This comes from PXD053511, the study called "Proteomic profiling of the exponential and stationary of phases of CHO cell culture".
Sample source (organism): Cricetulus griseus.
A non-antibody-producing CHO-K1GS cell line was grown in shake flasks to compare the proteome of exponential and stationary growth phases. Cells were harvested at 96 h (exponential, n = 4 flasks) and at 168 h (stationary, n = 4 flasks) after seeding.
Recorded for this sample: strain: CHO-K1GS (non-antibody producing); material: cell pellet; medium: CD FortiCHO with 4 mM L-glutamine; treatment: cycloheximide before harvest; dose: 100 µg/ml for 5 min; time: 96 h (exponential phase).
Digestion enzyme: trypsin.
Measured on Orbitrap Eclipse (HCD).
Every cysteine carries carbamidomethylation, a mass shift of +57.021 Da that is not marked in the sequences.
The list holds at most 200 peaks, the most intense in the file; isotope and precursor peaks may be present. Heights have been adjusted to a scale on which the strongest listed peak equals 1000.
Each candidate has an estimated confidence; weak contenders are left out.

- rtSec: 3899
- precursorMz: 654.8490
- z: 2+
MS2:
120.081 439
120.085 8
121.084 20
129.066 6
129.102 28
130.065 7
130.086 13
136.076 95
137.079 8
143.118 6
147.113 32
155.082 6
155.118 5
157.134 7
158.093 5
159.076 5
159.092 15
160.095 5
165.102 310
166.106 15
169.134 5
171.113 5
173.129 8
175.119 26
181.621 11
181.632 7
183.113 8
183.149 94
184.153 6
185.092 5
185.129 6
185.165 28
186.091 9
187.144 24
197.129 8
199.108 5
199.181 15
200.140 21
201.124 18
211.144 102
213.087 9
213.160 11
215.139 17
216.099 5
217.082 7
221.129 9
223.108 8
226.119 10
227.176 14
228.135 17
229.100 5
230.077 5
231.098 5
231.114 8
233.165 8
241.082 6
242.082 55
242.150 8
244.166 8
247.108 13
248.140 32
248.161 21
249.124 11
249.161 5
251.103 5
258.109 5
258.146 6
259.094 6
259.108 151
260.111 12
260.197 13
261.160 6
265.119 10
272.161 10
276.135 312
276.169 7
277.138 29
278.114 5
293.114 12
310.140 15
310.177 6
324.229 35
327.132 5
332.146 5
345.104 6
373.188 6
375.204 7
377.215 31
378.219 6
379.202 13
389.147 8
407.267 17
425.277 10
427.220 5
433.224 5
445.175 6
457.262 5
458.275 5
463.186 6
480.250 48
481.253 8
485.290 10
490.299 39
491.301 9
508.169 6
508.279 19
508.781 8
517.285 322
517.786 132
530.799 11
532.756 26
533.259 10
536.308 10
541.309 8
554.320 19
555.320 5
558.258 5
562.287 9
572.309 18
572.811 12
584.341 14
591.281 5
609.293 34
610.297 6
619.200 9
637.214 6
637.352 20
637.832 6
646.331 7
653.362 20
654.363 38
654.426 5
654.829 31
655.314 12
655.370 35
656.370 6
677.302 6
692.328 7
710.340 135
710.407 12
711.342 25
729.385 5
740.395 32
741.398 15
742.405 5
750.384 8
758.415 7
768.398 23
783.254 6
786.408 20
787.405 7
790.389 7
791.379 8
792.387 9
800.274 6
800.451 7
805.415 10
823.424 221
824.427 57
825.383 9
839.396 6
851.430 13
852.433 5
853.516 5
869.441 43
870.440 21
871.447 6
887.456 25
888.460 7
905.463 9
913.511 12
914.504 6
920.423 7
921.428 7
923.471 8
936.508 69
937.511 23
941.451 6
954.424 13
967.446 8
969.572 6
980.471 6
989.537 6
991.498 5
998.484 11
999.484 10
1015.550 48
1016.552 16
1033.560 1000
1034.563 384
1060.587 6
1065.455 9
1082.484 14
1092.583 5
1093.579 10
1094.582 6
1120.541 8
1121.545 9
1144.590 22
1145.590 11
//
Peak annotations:
ion	m/z
imm. F	120.081
imm. F isotope	121.084
y1-H2O	129.102
y1-NH3	130.086
y1	147.113
internal-PL-CO	183.149
internal-PL-CO isotope	184.153
internal-LT-CO	187.144
internal-LT-H2O	197.129
internal-LL-CO	199.181
internal-PL	211.144
internal-TE-H2O	213.087
internal-LT	215.139
internal-QP	226.119
internal-LL	227.176
internal-TE	231.098
a2	248.140
y2	248.161
b2-NH3	259.108
b2-NH3 isotope	260.111
b2	276.135
b2 isotope	277.138
internal-PLL	324.229
internal-TET	332.146
b3	373.188
y3	379.202
internal-PLLT	425.277
internal-TETM	463.186
y4	480.250
y4 isotope	481.253
y9-H2O 2+	508.279
y9-H2O 2+ isotope	508.781
y9 2+	517.285
y9 2+ isotope	517.786
internal-PLLTE	554.320
internal-PLLTE isotope	555.320
y10-H2O 2+	572.309
y10-H2O 2+ isotope	572.811
y5-H2O	591.281
y5	609.293
y5 isotope	610.297
prec-NH3 2+	646.331
internal-PLLTET	655.370
internal-PLLTET isotope	656.370
y6-H2O	692.328
y6	710.340
y6 isotope	711.342
y7-H2O	805.415
y7	823.424
y7 isotope	824.427
y8	936.508
y8 isotope	937.511
y9-H2O	1015.550
y9-H2O isotope	1016.552
y9	1033.560
y9 isotope	1034.563
Leading candidate: FQPLLTETMTK
Conf.: confident
Alternative assignments: -
Modifications: none
Chemical formula: C59H97N13O18S
Error: +3.0 ppm
Residues the ladder does not order: F1-Q2